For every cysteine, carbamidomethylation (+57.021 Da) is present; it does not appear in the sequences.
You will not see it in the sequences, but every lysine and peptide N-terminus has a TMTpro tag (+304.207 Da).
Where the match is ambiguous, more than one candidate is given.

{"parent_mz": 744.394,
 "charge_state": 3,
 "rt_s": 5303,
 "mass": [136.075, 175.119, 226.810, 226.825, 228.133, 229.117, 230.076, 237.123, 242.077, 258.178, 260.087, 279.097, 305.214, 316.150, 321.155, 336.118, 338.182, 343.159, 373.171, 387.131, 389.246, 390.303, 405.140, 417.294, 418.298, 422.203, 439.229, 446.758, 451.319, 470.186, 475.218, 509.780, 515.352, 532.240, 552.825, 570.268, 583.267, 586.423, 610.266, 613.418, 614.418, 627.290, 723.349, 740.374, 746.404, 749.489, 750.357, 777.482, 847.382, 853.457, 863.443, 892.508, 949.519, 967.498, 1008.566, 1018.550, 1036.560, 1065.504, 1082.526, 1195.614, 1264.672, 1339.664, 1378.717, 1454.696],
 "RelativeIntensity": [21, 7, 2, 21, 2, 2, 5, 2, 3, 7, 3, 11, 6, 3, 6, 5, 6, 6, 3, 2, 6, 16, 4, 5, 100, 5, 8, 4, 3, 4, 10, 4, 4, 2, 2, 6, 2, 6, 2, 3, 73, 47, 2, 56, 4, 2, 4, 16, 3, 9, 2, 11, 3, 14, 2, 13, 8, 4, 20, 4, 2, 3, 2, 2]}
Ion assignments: b1 (418.298), b3 (614.418), y6 (740.374), y5 (627.290), Y immonium (136.075), y9 (1082.526), a1 (390.303), b4 (777.482), y8 (967.498), b7-H2O (1018.550), b5 (892.508), int YD (279.097), int PVYD (475.218), y7 (853.457), b7 (1036.560), y3 (439.229), y1 (175.119), whole tag (305.214), a3 (586.423), y4 (570.268), int LDN (343.159), y2 (338.182), y2-NH3 (321.155), int YDG (336.118), y3-NH3 (422.203), int DN (230.076), y9-NH3 (1065.504), b2 (515.352), y10 (1195.614), y12 (1339.664), int DGS (260.087), int DGSL (373.171), int SLD (316.150), int DGS-H2O (242.077), y13 (1454.696), int NI (228.133), b9 (1264.672), y5-NH3 (610.266), int LD (229.117), int PVYDG (532.240), b10 (1378.717), a4 (749.489), y6-NH3 (723.349), a7 (1008.566)
Suggested sequence: IPVYDGSLDNIIGMTYR
Probability correct: 99%
Calculated monoisotopic mass: 2230.1628 Da
Share of listed intensity explained: 86%
Bond coverage: 15 of 16
From protein: Mg2+ and Co2+ transporter (corB, Q6MP82)
Protein positions: 228-244

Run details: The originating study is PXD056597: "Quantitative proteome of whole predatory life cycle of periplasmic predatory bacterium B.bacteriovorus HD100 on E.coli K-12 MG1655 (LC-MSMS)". Sample source (organism): Bdellovibrio bacteriovorus HD100. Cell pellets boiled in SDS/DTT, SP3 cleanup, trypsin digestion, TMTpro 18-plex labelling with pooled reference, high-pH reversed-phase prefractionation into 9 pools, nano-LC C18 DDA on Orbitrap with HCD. Conditions of this sample: strain: HD100 and K-12 MG1655; material: cell pellet; genotype: wild type; medium: Ca/HEPES buffer. The protein sample was treated with trypsin for digestion. Note that the instrument was Orbitrap Fusion Lumos.